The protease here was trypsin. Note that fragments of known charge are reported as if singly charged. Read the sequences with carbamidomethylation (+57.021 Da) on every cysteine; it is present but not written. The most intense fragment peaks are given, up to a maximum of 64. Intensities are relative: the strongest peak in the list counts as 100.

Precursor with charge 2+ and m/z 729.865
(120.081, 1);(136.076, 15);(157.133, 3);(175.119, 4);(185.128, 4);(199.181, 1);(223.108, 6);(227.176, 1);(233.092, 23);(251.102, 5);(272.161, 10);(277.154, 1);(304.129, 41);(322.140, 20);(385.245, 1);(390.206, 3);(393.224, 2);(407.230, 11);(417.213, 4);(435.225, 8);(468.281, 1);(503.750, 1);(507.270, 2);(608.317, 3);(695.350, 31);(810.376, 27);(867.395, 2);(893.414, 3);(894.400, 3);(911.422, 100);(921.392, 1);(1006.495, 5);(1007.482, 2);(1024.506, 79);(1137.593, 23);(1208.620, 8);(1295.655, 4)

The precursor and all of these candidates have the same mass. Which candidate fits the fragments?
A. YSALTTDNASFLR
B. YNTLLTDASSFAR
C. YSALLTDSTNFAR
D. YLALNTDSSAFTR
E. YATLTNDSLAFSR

The answer is C. Matched ions (b and y): 8 for A, 3 for B, 14 for C, 3 for D and 2 for E.

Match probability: 99%
Identified fragments:
- y1, 175.119
- y3, 393.224
- y4, 507.270
- y5, 608.317
- y6, 695.350
- y7, 810.376
- y8, 911.422
- y9, 1024.506
- y10, 1137.593
- y11, 1208.620
- y12, 1295.655
- b2, 251.102
- b3, 322.140
- b4, 435.225
- y8-H2O, 893.414
- y8-NH3, 894.400
- y9-H2O, 1006.495
- y9-NH3, 1007.482
- y9-H2O 2+, 503.750
- b2-H2O, 233.092
- b3-H2O, 304.129
- b4-H2O, 417.213
- a2, 223.108
- a4, 407.230
- int. AL-CO, 157.133
- int. AL, 185.128
- int. LL-CO, 199.181
- int. LL, 227.176
- int. SAL, 272.161
- int. SALL, 385.245
- immonium F, 120.081
- immonium Y, 136.076